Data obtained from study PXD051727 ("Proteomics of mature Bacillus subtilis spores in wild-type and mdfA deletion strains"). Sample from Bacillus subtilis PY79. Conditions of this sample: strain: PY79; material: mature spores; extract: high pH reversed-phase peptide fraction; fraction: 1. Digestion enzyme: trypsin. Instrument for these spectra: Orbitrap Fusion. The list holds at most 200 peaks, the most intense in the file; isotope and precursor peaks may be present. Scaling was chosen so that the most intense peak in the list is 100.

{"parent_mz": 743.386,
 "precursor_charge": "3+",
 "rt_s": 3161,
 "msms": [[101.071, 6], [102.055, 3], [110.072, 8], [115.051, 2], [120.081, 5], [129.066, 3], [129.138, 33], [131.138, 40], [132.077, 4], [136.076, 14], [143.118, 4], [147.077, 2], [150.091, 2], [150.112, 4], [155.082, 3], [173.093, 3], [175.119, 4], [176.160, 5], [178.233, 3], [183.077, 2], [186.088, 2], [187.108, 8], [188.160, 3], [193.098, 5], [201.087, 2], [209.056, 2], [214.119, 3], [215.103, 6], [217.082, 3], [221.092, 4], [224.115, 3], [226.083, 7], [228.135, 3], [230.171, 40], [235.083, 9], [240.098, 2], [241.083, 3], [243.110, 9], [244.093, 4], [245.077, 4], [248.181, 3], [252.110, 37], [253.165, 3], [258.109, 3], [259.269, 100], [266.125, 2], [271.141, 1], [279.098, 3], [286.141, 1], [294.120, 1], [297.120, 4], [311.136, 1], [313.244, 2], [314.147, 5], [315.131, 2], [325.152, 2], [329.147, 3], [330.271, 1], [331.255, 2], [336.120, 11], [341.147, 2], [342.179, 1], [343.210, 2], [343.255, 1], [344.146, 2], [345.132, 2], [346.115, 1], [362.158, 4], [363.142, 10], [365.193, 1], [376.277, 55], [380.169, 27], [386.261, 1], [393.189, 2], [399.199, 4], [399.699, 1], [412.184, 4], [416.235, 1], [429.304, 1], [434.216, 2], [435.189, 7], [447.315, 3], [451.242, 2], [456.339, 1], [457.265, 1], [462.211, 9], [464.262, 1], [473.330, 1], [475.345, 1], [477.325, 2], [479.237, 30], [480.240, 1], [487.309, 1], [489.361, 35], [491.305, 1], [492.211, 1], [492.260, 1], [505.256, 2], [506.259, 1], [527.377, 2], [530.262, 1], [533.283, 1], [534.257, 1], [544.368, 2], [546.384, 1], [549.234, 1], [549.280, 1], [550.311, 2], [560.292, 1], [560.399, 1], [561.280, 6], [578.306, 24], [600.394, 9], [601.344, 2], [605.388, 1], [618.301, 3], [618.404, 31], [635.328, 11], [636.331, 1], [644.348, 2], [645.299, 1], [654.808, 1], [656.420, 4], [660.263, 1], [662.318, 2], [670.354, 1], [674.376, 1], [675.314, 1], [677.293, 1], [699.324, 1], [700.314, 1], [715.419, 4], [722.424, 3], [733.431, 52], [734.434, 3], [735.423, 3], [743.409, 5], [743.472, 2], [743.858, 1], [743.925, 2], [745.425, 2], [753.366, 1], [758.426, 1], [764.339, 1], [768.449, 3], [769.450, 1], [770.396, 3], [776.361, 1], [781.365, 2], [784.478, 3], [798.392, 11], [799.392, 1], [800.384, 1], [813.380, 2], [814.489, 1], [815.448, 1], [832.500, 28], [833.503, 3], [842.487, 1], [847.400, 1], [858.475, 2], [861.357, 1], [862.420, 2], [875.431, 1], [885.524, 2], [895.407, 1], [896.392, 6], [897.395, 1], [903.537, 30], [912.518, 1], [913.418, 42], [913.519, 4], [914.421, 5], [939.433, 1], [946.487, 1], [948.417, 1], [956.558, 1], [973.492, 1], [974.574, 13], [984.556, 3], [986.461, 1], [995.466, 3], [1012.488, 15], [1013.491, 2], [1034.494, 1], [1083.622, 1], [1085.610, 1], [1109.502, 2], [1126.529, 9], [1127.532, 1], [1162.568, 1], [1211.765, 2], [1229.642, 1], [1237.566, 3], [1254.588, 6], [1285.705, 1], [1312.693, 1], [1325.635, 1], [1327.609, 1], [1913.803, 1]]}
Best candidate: NHQVVGYDVNQAAVDELK[TMT6plex] - 0.99
Chemical formula: C94[13C]4H155N26[15N]O32
Protein: Putative 6-phosphogluconate dehydrogenase YqeC (yqeC, P54448)
Measured neutral mass: 2227.136 Da
Order not shown by the fragments: N1-H2
Labelled peaks:
101.071 imm(Q)
102.055 imm(E)
110.072 imm(H)
129.138 tag reporter
131.138 tag reporter
136.076 imm(Y)
187.108 DV-CO internal
193.098 GY-CO internal
214.119 VN internal
215.103 DV internal
217.082 DE-CO internal
221.092 GY internal
224.115 a2
228.135 QV internal
230.171 tag ion
235.083 b2-NH3
243.110 NQ internal
245.077 DE internal
252.110 b2
266.125 HQ internal
271.141 QAA internal
279.098 YD internal
286.141 AVD internal
314.147 NQA internal
329.147 DVN internal
336.120 GYD internal
342.179 VNQ internal
344.146 VDE internal
362.158 b3-H2O
363.142 b3-NH3
365.193 HQV internal
376.277 y1
380.169 b3
435.189 VGYD internal
451.242 a4
462.211 b4-NH3
464.262 HQVV internal
479.237 b4
480.240 b4 iso1
489.361 y2
492.211 YDVN internal
550.311 a5
560.292 b5-H2O
561.280 b5-NH3
578.306 b5
600.394 y3-H2O
618.301 b6-NH3
618.404 y3
635.328 b6
636.331 b6 iso1
654.808 b12-NH3++
715.419 y4-H2O
733.431 y4
734.434 y4 iso1
770.396 a7
781.365 b7-NH3
798.392 b7
799.392 b7 iso1
814.489 y5-H2O
832.500 y5
833.503 y5 iso1
885.524 y6-H2O
895.407 b8-H2O
896.392 b8-NH3
897.395 b8-NH3 iso1
903.537 y6
913.418 b8
914.421 b8 iso1
956.558 y7-H2O
974.574 y7
995.466 b9-NH3
1012.488 b9
1013.491 b9 iso1
1085.610 y8-NH3
1109.502 b10-NH3
1126.529 b10
1127.532 b10 iso1
1237.566 b11-NH3
1254.588 b11
1325.635 b12